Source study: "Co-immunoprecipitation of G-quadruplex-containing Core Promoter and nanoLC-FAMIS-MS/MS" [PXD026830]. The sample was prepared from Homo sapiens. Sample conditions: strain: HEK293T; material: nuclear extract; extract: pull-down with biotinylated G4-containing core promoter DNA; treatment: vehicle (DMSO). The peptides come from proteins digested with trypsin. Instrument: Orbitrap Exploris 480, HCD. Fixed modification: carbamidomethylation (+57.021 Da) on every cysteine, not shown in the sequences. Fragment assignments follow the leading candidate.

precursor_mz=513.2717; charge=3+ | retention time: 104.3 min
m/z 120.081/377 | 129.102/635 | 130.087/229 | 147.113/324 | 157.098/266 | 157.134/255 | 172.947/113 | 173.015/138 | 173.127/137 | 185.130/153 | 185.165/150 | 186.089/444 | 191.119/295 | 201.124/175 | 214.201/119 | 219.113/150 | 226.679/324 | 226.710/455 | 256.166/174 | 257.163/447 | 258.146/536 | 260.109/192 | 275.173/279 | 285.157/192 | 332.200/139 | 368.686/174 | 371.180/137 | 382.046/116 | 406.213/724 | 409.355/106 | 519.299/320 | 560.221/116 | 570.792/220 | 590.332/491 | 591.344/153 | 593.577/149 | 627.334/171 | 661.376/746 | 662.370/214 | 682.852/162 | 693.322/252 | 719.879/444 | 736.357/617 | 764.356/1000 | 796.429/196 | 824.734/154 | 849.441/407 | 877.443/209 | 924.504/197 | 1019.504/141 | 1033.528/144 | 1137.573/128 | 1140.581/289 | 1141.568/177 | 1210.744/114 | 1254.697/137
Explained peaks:
- y1 +K, 147.113
- y2 +Q, 275.173
- y3 +M, 406.213
- y4 +I, 519.299
- y5 +A, 590.332
- y6 +A, 661.376
- y11, 1140.581
- y11^2, 570.792
- y12^2 +L, 627.334
- y14^2 +GQ, 719.879
- b2 +VG, 157.098
- b3 +Q, 285.157
- b7, 693.322
- b8 +A, 764.356
- b9 +I, 877.443
- b11 +AA, 1019.504
- y1-17, 130.087
- y2-17, 258.146
- y13-17^2, 682.852
- a2, 129.102
- a3, 257.163
- int AI-28, 157.134
- int AI, 185.130
- int GQ, 186.089
- int LS, 201.124
- int AIA, 256.166
- int MQ, 260.109
Rank 1: VGQLSEGAIAAIMQK and a sodium ion in place of a proton (+21.982 Da), position not fixed by the fragments - 90%